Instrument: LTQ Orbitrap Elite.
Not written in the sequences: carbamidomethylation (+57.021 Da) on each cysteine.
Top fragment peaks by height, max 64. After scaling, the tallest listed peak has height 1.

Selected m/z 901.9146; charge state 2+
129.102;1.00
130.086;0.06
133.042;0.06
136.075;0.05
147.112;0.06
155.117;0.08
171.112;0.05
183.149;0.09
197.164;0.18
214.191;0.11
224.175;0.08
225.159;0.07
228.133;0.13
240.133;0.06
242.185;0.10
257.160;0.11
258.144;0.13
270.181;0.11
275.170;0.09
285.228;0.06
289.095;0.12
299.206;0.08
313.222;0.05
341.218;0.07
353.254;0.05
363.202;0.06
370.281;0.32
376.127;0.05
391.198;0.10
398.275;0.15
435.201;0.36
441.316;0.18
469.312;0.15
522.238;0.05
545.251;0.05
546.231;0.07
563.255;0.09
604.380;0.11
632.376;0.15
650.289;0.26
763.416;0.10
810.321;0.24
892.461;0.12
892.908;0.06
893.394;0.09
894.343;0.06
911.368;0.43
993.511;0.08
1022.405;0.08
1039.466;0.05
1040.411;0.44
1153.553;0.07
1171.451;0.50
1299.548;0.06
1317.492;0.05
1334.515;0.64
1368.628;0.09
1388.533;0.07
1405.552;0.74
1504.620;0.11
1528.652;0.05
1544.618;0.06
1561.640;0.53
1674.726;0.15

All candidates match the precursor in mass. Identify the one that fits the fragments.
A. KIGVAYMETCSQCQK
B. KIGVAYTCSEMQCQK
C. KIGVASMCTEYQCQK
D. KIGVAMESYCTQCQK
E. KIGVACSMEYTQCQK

Option A: KIGVAYMETCSQCQK. Matches (b and y ions) = 24 for A, 17 for B, 15 for C, 15 for D and 15 for E.

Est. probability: 0.99
Interpreted peaks: 147.112 is y1 | 275.170 is y2 | 435.201 is y3 | 563.255 is y4 | 650.289 is y5 | 810.321 is y6 | 911.368 is y7 | 1040.411 is y8 | 1171.451 is y9 | 1334.515 is y10 | 1405.552 is y11 | 1504.620 is y12 | 1561.640 is y13 | 1674.726 is y14 | 242.185 is b2 | 299.206 is b3 | 398.275 is b4 | 469.312 is b5 | 632.376 is b6 | 763.416 is b7 | 892.461 is b8 | 993.511 is b9 | 1368.628 is b12 | 1528.652 is b13 | 129.102 is y1-18 | 130.086 is y1-17 | 257.160 is y2-18 | 258.144 is y2-17 | 545.251 is y4-18 | 546.231 is y4-17 | 894.343 is y7-17 | 1022.405 is y8-18 | 1317.492 is y10-17 | 1388.533 is y11-17 | 1544.618 is y13-17 | 224.175 is b2-18 | 225.159 is b2-17 | 214.191 is a2 | 370.281 is a4 | 441.316 is a5 | 604.380 is a6 | 892.908 is p-18^2 | 893.394 is p-17^2 | 171.112 is internal-IG | 228.133 is internal-GVA | 270.181 is internal-IGV | 289.095 is internal-QC | 341.218 is internal-IGVA | 376.127 is internal-CSQ | 391.198 is internal-GVAY | 133.042 is imm. C(cam) | 136.075 is imm. Y